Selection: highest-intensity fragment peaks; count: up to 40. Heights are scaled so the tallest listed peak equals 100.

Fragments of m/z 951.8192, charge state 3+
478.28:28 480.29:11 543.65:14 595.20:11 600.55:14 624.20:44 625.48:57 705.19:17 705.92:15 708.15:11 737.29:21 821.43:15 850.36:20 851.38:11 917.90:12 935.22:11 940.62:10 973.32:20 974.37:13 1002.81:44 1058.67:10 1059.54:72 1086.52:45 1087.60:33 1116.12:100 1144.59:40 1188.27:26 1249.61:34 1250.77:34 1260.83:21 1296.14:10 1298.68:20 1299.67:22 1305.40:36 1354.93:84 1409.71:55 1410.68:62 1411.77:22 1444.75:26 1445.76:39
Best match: (tmt)-EGILSDEIYC(cam)PPETAVLLGSYAVQ (probable)
Mods: a TMT 6/10/11-plex tag on the N-terminus and carbamidomethylation on C10
Elemental formula: C125[13C]4H202N27[15N]O42S
Calculated monoisotopic mass: 2852.4357 Da
Error: +0.0 ppm
Bond coverage: 10 of 23
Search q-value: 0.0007
Termini: one end was not made by the enzyme
Order not shown by the fragments: E1-E7, P11-T14, A15-V16, Y21-Q24
What each peak is: y4 at 480.29, y6 at 624.20, y7 at 737.29, y8 at 850.36, y8 13C at 851.38, b14^2+ at 917.90, b7 at 973.32, b7 13C at 974.37, b16^2+ at 1002.81, b8 at 1086.52, b8 13C at 1087.60, b19^2+ at 1144.59, b9 at 1249.61, b9 13C at 1250.77, b10 at 1409.71, y14 at 1444.75

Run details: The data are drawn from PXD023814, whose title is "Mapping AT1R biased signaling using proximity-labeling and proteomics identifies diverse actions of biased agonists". Sample source (organism): Homo sapiens. Sample conditions: material: cells (streptavidin-enriched proximity-labeled proteins); genotype: doxycycline-inducible AT1R-APEX overexpression; extract: biotin-streptavidin enrichment; method: TMT multiplexed labeling, Orbitrap. The proteins underwent trypsin digestion. The peptide ions were fragmented by CID. Fragment masses are of low resolution, good to about 0.5 m/z.